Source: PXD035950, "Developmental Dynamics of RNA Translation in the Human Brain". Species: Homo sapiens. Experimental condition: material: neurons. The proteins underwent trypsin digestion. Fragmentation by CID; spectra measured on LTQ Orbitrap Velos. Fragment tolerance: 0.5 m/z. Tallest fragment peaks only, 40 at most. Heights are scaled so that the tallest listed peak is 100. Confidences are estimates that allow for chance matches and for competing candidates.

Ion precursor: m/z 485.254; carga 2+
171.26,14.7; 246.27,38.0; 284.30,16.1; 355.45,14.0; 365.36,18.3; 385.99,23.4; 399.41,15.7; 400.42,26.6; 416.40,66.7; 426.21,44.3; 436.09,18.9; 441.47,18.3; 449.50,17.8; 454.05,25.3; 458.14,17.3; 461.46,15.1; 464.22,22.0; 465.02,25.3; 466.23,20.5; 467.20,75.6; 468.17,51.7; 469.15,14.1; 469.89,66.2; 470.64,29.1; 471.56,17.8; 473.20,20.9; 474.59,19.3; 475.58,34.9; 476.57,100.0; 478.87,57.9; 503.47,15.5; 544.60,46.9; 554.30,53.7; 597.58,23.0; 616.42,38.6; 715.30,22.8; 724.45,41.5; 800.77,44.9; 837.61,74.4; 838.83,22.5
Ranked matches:
  GDGPVQGIIN: 65%
Observed mass: 968.493 Da
Peaks accounted for: y2 (246.27) | y4 (416.40) | b5 (426.21) | precursor-H2O²⁺ (476.57) | y5 (544.60) | b6 (554.30) | b8 (724.45) | b9 (837.61)